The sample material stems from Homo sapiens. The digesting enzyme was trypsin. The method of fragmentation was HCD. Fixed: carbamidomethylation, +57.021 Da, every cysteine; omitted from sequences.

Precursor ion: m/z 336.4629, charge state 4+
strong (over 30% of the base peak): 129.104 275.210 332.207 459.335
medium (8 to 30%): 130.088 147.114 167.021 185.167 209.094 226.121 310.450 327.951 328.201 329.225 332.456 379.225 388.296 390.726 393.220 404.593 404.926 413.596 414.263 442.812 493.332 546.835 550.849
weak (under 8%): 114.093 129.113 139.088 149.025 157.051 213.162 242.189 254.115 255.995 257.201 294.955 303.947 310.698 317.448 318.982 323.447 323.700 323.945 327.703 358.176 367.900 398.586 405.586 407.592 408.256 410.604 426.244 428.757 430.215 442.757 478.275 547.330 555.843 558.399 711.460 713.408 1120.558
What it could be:
1) NKDTGRIVAIKK - 99%
Modifications: none; Molecular formula: C58H107N19O17; Calculated mass: 1341.8092 Da; Error: +9.9 ppm; Intensity explained: 53%; Cleavages seen: 8 of 11
Peak identities: y1-18 (129.104); y1-17 (130.088); y1 (147.114); b2-17 (226.121); y2-18 (257.201); y2 (275.210); y9^3+ (329.225); precursor-17^4+ (332.207); precursor-17^4+ 13C (332.456); b3 (358.176); y3 (388.296); b7^2+ (393.220); b8^2+ (442.757); y8^2+ (442.812); y4 (459.335); b9^2+ (478.275); y9^2+ (493.332); y10^2+ (550.849); y5 (558.399)